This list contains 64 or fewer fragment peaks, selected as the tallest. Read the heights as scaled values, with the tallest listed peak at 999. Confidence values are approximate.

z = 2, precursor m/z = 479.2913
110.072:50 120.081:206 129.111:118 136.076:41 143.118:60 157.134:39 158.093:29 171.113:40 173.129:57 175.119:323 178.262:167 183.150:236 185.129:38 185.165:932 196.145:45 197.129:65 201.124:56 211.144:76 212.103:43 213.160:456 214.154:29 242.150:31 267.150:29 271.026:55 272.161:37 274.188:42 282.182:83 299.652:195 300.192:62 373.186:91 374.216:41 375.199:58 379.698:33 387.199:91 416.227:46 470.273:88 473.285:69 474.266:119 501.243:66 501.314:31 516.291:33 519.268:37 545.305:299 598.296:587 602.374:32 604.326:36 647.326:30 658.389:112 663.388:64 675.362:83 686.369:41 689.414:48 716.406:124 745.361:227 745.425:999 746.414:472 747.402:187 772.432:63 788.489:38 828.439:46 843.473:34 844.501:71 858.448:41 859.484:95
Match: LVSLAVAER (almost certain, 99%)
Modified residues: none
Chemical formula: C42H76N12O13
Calculated mass: 956.5655 Da
Bonds covered: 6 of 8
From protein: Sorbitol/mannitol operon transcriptional regulator protein (smoC, Q2K3Z8)
Taxon: Rhizobium etli
Precursor neutral mass: 956.568 Da
Assignments:
143.12: int(AV-28)
157.13: int(LA-28)
158.09: y1-17
171.11: int(AV)
173.13: int(SL-28)
175.12: y1
185.13: int(LA)
185.17: a2
201.12: int(SL)
213.16: b2
242.15: int(AVA)
272.16: int(SLA)
282.18: b3-18
300.19: b3
375.20: y3
474.27: y4
545.31: y5
658.39: y6
745.43: y7

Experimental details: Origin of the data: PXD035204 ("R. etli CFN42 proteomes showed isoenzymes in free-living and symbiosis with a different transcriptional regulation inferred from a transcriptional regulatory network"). The material is from Rhizobium etli CFN 42. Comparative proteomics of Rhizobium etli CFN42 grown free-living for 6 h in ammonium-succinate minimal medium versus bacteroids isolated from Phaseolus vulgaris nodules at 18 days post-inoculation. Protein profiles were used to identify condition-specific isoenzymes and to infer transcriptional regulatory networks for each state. Recorded for this sample: strain: CFN42; material: free-living cells; setting: free-living culture; time: 6 h growth; medium: minimal medium with ammonium chloride and succinate. Digestion protease: trypsin. Acquisition details: instrument LTQ, fragmentation HCD.